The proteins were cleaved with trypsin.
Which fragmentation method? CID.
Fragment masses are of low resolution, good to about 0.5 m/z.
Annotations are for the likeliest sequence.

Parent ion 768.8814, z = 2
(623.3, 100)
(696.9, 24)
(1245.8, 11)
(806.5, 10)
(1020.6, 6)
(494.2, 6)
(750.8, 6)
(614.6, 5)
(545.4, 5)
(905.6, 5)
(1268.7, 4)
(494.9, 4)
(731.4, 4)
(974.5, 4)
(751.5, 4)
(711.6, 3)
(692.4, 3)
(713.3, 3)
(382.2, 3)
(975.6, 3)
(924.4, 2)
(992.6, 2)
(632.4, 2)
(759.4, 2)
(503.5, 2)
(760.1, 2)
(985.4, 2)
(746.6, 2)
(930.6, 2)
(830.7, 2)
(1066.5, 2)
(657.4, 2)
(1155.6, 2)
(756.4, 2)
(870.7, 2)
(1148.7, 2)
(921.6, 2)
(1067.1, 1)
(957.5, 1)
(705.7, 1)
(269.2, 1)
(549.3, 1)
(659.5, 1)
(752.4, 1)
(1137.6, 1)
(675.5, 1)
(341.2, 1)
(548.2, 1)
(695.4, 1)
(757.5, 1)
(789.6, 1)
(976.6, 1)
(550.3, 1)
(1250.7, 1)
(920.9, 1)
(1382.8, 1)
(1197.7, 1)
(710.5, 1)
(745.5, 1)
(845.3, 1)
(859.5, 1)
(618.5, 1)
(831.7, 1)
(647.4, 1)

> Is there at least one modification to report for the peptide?
Yes, the peptide has a heavy SILAC label on K13.

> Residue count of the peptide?
13 amino acid residues.

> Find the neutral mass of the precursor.
First m/z − 1.00728, then × 2: 1535.748 Da.

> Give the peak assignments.
382.2 = y3; 545.4 = y4; 623.3 = y10 2+; 632.4 = b6; 692.4 = y5; 696.9 = y11 2+; 713.3 = b7-H2O; 731.4 = b7; 760.1 = precursor-H2O 2+; 806.5 = y6; 905.6 = y7; 974.5 = b9-H2O; 992.6 = b9; 1020.6 = y8; 1245.8 = y10; 1268.7 = b11

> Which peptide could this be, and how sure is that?
GSFPQDVNFYINK[Label:13C(6)15N(2)] (firm)

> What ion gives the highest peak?
What appears at m/z 623.3 is y10 2+, namely the last 10 residues (PQDVNFYINK), charge 2+.

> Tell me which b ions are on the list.
b6, b7, b9 and b11.